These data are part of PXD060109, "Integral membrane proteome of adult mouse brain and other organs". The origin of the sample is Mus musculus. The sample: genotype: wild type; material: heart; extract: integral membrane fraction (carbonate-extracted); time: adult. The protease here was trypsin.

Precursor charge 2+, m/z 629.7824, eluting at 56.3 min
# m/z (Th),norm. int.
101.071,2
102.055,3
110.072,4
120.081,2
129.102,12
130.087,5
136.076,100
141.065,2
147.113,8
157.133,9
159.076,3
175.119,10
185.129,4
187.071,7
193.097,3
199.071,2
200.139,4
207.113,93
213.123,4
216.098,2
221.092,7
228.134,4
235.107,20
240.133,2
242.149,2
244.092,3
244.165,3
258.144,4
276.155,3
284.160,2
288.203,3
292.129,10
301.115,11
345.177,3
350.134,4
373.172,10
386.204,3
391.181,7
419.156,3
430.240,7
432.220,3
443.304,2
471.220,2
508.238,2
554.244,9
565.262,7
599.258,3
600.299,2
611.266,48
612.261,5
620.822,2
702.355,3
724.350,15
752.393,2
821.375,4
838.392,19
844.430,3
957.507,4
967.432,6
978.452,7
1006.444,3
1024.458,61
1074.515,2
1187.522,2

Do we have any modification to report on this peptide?
The answer is yes: formylation on S9.

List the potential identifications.
AYGENIGYS(fo)EK
Certainty: 90%

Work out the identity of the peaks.
136.08 [Imm-Y]; 207.11 [a2]; 1024.46 [y9]; 611.27 [y5]; 235.11 [b2]; 838.39 [y7]; 724.35 [y6]; 129.10 [y1-H2O]; 301.12 [internal GEN]; 373.17 [y3-H2O]; 292.13 [b3]; 554.24 [y4]; 147.11 [y1]; 187.07 [internal GE]; 391.18 [y3]; 221.09 [internal YG]; 967.43 [y8]; 130.09 [y1-NH3]; 228.13 [internal NI]; 200.14 [internal NI-CO]; 258.14 [y2-H2O]; 350.13 [internal YGE]; 244.09 [internal EN]; 159.08 [internal GE-CO]; 1006.44 [y9-H2O]; 276.16 [y2]; 102.06 [Imm-E]; 193.10 [internal YG-CO]; 1187.52 [y10]; 216.10 [internal EN-CO]